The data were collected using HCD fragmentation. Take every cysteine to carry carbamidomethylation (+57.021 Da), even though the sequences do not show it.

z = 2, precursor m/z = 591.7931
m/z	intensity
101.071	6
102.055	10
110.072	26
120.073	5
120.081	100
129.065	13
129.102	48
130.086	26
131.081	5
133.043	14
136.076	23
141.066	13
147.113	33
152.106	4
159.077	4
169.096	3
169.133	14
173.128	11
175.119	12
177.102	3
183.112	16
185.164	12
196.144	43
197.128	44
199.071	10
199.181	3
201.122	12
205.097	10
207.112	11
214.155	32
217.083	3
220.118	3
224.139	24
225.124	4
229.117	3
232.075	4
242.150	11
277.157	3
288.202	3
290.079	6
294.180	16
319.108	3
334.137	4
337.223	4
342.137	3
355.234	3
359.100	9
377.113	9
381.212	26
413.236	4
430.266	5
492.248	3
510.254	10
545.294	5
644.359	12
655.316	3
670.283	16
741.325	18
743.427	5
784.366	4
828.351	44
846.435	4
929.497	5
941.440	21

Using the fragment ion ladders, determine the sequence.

Precursor at m/z 591.7931 and 2+, hence neutral mass 1181.572 Da.

The y ladder begins at 19.018 (water plus a proton) and is read from the C-terminus:
y1 147.113: +128.095 = K
y2 294.180: +147.067 = F
y3 381.212: +87.032 = S
y4 510.254: +129.042 = E
y5 670.283: +160.029 = C(+57.02)
y6 741.325: +71.042 = A
y7 828.351: +87.026 = S
y8 941.440: +113.089 = L/I
Between the last y ion and the whole peptide (MH+): 241.14 = a gap that fits L/I + Q (order open)

Beginning at a proton (1.007), read the b ions from the N-terminus:
b2 242.150: +241.143 = a gap that fits L/I + Q (order open)
b3 355.234: +113.084 = L/I

These steps get as far as <gap 241.143>LSACESFK, leaving the gaps open. Read L as L or I.

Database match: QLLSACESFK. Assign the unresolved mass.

QL weighs 241.143, for the gap of 241.143.
The peptide's calculated mass is 1181.575 Da.

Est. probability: 0.99
Peak assignments:
101.071 → a1
102.055 → Imm-E
120.081 → Imm-F
129.102 → y1-H2O
130.086 → y1-NH3
131.081 → SA-CO internal
133.043 → Imm-C(cam)
141.066 → SA-H2O internal
147.113 → y1
159.077 → SA internal
173.128 → LS-CO internal
183.112 → LS-H2O internal
199.071 → ES-H2O internal
201.122 → LS internal
214.155 → a2
217.083 → ES internal
224.139 → b2-H2O
225.124 → b2-NH3
232.075 → AC internal
242.150 → b2
277.157 → y2-NH3
290.079 → CE internal
294.180 → y2
319.108 → SAC internal
337.223 → b3-H2O
355.234 → b3
359.100 → CES-H2O internal
377.113 → CES internal
381.212 → y3
492.248 → y4-H2O
510.254 → y4
655.316 → b6-H2O
670.283 → y5
741.325 → y6
784.366 → b7-H2O
828.351 → y7
941.440 → y8